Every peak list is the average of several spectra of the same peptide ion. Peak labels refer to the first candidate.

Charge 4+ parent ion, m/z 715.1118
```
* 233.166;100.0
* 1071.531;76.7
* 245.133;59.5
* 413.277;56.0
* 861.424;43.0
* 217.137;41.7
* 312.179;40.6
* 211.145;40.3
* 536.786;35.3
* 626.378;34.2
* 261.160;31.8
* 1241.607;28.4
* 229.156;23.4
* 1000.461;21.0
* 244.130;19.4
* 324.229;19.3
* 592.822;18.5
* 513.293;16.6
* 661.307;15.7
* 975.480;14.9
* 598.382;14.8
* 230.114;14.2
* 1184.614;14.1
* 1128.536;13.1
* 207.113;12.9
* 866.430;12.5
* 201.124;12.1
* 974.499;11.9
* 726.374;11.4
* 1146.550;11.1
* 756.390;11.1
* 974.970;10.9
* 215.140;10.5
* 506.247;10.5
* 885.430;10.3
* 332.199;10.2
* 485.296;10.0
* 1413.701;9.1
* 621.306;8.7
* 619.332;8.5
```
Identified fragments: y(4) 506.25, y(5) 619.33, y(6) 756.39, y(7) 885.43, y(8) 1000.46, y(11) 1241.61, y(11)(2+) 621.31, y(13)(2+) 726.37, y(18)(2+) 974.97, y(24)(3+) 866.43, b(2) 261.16, b(3) 332.20, a(2) 233.17, internal-SL 201.12, internal-PL 211.15, y(18)(2+) isotope 975.48
Rank 1: FIAYTSLLHADSSPLGLADEHIETEK (prob. 99%)
Modified residues: none
Bond coverage: 10 of 25

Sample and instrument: Organism: Escherichia coli. Fragmentation type: HCD.